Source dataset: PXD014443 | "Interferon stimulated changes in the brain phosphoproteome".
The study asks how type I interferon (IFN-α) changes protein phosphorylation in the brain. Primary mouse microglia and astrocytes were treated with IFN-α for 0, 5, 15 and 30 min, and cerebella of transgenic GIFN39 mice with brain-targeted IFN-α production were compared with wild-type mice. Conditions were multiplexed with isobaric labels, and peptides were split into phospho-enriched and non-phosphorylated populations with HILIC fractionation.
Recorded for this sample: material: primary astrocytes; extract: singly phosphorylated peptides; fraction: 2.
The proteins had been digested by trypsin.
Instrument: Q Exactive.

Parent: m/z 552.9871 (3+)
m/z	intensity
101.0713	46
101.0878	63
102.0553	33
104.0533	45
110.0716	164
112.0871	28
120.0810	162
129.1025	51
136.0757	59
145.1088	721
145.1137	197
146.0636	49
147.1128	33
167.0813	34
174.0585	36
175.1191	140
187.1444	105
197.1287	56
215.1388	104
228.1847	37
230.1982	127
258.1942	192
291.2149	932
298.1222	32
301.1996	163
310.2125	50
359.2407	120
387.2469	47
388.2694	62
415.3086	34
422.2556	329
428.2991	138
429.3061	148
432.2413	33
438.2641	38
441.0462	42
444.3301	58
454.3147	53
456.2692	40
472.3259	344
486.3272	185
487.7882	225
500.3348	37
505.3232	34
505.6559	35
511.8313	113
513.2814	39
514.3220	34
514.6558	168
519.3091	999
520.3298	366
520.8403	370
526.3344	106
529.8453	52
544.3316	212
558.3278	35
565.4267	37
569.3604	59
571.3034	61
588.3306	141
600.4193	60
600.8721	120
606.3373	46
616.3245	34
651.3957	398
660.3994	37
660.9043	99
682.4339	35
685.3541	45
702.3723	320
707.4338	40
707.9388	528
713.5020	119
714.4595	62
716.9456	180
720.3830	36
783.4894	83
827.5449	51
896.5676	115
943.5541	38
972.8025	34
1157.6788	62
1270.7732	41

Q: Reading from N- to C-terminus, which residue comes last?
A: Lysine [K].

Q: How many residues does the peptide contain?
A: Residue count: 10.

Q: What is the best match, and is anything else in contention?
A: [iTRAQ4plex]-LTLLK[iTRAQ4plex]NS[Phospho]PMK[iTRAQ4plex]
Confidence in the match: 0.99

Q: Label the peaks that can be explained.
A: [(104.0533, "imm M"), (145.1088, "tag ion"), (187.1444, "int. TL-CO"), (197.1287, "int. TL-H2O"), (215.1388, "int. TL"), (230.1982, "a1"), (258.1942, "b1"), (291.2149, "y1"), (359.2407, "b2"), (387.2469, "int. K[iTRAQ4plex]N"), (422.2556, "y2"), (429.3061, "b5++"), (444.3301, "a3"), (454.3147, "b3-H2O"), (472.3259, "b3"), (486.3272, "b6++"), (487.7882, "y6-H3PO4++"), (500.3348, "int. LK[iTRAQ4plex]N"), (519.3091, "y3"), (520.3298, "p-H3PO4+++"), (520.8403, "b7-H3PO4++"), (544.3316, "y7-H3PO4++"), (569.3604, "b8-H3PO4++"), (588.3306, "y4-H3PO4"), (600.4193, "int. TLLK[iTRAQ4plex]"), (600.8721, "y8-H3PO4++"), (651.3957, "y9-H3PO4++"), (702.3723, "y5-H3PO4")]

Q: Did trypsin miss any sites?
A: Missed cleavages: 1; C-terminal to K5.

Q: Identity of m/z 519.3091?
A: At m/z 519.3091 the ion is y3, which denotes the last 3 residues (PMK), charge 1+.

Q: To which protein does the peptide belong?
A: Replication factor C subunit 1 (Rfc1, P35601), residues 529 to 538.